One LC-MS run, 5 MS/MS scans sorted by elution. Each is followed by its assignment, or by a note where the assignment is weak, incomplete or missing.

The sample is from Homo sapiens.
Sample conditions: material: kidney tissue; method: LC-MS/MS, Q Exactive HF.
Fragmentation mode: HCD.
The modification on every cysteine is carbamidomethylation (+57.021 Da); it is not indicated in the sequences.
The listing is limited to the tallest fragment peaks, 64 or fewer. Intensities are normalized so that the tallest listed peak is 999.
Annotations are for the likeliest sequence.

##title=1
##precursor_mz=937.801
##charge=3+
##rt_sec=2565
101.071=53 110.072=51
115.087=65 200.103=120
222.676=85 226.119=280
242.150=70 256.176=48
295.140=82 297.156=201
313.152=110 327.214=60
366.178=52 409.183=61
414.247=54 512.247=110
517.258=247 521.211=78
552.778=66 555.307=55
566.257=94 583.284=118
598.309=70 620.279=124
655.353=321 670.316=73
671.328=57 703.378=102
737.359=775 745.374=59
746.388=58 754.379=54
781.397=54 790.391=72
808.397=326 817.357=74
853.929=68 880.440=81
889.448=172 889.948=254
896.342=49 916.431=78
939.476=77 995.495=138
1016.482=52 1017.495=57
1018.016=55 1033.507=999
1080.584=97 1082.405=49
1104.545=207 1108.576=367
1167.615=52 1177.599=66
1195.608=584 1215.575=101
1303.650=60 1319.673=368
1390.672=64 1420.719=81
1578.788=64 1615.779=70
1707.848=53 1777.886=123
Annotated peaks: 101.071 immonium Q, 110.072 immonium H, 200.103 int(AQ), 226.119 y4-NH3++, 256.176 b2, 295.140 int(SPQ-H2O), 297.156 int(QAP), 313.152 int(SPQ), 327.214 b3, 414.247 b4, 512.247 int(PQSAQ), 517.258 y10++, 521.211 int(PGDNH), 552.778 y11++, 566.257 y5-NH3, 583.284 y5, 598.309 b13++, 620.279 int(PGDNHV), 655.353 b7, 737.359 y7, 745.374 b16-H2O++, 754.379 b16++, 790.391 y8-H2O, 808.397 y8, 853.929 b18++, 880.440 b19-H2O++, 889.448 b19++, 889.948 b19++ 13C, 995.495 b11, 1016.482 y10-NH3, 1033.507 y10, 1080.584 a12, 1104.545 y11, 1108.576 b12, 1167.615 a13, 1177.599 b13-H2O, 1195.608 b13, 1215.575 y12-NH3, 1303.650 y13, 1390.672 y14, 1420.719 b15, 1578.788 b17, 1615.779 y16, 1777.886 b19
Best hit: RVASGPSPGEGISPQSAQAPQAPGDNHVV as its M+1 isotope
Conf.: 0.90
Formula: C118H188N38O42
Protein match: Major vault protein (MVP, Q14764)
Stretches of unproven order: R1-V2, G5-S7, P8-G11, P14-Q15, P20-Q21, P23-G24, D25-V29

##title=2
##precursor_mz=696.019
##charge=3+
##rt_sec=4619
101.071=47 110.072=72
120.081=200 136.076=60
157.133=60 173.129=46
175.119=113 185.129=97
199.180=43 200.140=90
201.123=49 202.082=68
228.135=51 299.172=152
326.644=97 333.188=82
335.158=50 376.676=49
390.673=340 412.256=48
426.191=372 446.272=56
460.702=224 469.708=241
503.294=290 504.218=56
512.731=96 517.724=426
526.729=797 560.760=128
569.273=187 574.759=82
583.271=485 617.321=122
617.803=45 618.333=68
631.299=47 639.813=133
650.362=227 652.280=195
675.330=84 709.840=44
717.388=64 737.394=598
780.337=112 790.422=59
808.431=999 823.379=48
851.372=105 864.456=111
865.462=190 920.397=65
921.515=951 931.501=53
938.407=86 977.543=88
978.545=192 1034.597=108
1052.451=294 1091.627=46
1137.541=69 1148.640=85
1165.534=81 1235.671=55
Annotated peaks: 101.071 immonium Q, 110.072 immonium H, 120.081 immonium F, 157.133 int(LA-CO), 173.129 int(LS-CO), 175.119 y1, 185.129 int(LA), 200.140 int(NI-CO), 201.123 int(LS), 202.082 int(SN), 228.135 int(NI), 326.644 b6++, 333.188 y3, 390.673 b7++, 412.256 int(NILA), 426.191 b8++, 446.272 y4, 460.702 b9-H2O++, 469.708 b9++, 503.294 y5, 517.724 b10-H2O++, 526.729 b10++, 574.759 b11-NH3++, 583.271 b11++, 631.299 b12-NH3++, 639.813 b12++, 650.362 y6, 652.280 b6, 675.330 b13++, 709.840 b14-H2O++, 737.394 y7, 780.337 b7, 790.422 y8-H2O, 808.431 y8, 823.379 a8, 851.372 b8, 920.397 b9-H2O, 921.515 y9, 938.407 b9, 1034.597 y10, 1052.451 b10, 1137.541 a11, 1148.640 y11, 1165.534 b11, 1235.671 y12
Best hit: HRGDADQASNILASFGLSAR
Conf.: 0.99
Formula: C87H140N30O30
Protein match: Matrin-3 (MATR3, P43243)
Stretches of unproven order: H1-D6, S18-A19

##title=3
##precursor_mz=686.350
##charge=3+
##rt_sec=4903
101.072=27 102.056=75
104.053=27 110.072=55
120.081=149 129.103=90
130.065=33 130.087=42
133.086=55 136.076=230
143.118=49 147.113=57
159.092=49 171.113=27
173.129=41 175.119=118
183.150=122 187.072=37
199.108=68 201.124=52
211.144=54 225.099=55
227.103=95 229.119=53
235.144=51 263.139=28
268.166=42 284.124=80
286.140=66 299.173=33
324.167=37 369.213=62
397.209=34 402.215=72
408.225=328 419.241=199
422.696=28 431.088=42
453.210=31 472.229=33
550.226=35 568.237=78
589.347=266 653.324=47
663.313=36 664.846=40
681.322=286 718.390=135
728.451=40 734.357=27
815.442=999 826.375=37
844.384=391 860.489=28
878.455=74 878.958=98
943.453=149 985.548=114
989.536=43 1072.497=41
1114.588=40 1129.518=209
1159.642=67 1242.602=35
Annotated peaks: 102.056 immonium E, 110.072 immonium H, 120.081 immonium F, 136.076 immonium Y, 143.118 int(GL-CO), 171.113 int(GL), 175.119 y1, 183.150 int(LP-CO), 187.072 int(EG), 199.108 int(PE-CO), 201.124 int(VE-CO), 211.144 int(LP), 225.099 b2, 227.103 int(PE), 229.119 int(VE), 235.144 int(YV-CO), 263.139 int(YV), 268.166 int(GLP), 284.124 int(PEG), 286.140 int(VEG), 324.167 b3, 397.209 int(EGLP), 402.215 y3-NH3, 408.225 y7++, 419.241 y3, 422.696 b7++, 453.210 b4, 472.229 b8++, 550.226 b5-H2O, 568.237 b5, 589.347 y5, 653.324 a6, 663.313 b6-H2O, 681.322 b6, 718.390 y6, 815.442 y7, 826.375 b7-H2O, 844.384 b7, 943.453 b8, 985.548 y9, 1072.497 b9, 1114.588 y10, 1129.518 b10, 1242.602 b11
Best hit: SHVEDLYVEGLPEGIPFR
Conf.: 0.99
Formula: C94H141N23O29
Protein match: General transcription factor II-I (GTF2I, P78347)
Stretches of unproven order: S1-H2, G14-I15, P16-F17

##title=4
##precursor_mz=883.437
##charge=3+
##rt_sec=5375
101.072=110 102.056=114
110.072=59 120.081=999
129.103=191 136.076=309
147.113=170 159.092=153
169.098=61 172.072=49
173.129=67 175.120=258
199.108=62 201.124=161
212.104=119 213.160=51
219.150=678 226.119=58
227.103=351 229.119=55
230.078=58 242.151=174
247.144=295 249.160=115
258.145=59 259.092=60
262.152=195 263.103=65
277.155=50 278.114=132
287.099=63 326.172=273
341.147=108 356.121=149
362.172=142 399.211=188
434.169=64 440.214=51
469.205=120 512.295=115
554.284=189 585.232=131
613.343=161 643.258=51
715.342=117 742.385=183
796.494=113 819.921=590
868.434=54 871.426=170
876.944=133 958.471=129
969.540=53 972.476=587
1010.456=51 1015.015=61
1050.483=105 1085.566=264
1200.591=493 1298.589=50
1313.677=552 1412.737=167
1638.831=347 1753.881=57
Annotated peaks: 102.056 immonium E, 110.072 immonium H, 120.081 immonium F, 136.076 immonium Y, 172.072 int(NG), 173.129 int(SI-CO), 175.120 y1, 199.108 int(PE-CO), 201.124 int(SI), 212.104 int(NP), 213.160 int(VL), 219.150 a2, 227.103 int(PE), 229.119 int(EV), 230.078 int(DN), 247.144 b2, 249.160 int(IY-CO), 258.145 int(GSI), 259.092 int(EE), 262.152 y2, 263.103 int(FD), 277.155 int(IY), 278.114 int(YN), 287.099 int(DNG), 326.172 int(PEV), 341.147 int(NPE), 362.172 b3, 399.211 y3, 434.169 int(FDNG), 440.214 int(NPEV), 512.295 y4, 554.284 int(PEVLD), 613.343 y5, 715.342 b7-H2O, 742.385 y6, 819.921 y14++, 868.434 y15-NH3++, 871.426 y7, 876.944 y15++, 958.471 y16++, 972.476 y8, 1010.456 b9, 1015.015 y17++, 1085.566 y9, 1200.591 y10, 1313.677 y11, 1412.737 y12, 1638.831 y14
Best hit: VFDNGSIYNPEVLDITEETLHSR
Conf.: 0.99
Formula: C116H178N30O41
Protein match: Large ribosomal subunit protein uL10 (RPLP0, P05388)
Stretches of unproven order: V1-F2, N4-S6, P10-E11

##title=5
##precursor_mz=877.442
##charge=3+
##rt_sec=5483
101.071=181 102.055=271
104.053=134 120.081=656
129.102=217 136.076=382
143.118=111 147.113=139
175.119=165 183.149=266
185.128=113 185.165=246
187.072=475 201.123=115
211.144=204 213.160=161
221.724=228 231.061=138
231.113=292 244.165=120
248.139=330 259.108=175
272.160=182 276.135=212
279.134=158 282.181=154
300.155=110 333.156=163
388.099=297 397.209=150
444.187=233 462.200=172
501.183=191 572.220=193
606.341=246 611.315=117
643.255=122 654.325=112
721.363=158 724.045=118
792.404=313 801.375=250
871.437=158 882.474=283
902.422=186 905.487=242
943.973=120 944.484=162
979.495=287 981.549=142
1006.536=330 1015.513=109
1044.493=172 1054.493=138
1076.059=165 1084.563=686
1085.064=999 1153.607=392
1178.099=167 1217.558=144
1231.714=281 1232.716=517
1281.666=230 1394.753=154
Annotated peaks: 101.071 a1, 102.055 immonium E, 104.053 immonium M, 120.081 immonium F, 136.076 immonium Y, 248.139 a2, 259.108 b2-NH3, 272.160 int(LAS), 276.135 b2, 282.181 int(PLA), 300.155 int(LAD), 333.156 b3, 397.209 int(GEPL), 444.187 b4-H2O, 462.200 b4, 611.315 int(PLASNQ), 654.325 b6-H2O, 871.437 p-H2O+++, 944.484 y16++, 1054.493 b10-H2O, 1076.059 y19-H2O++, 1085.064 y19++, 1178.099 y21++, 1217.558 b11-H2O
Best hit: QFGEPLASNQYLQFTLADM(ox)ATRL
Conf.: 0.40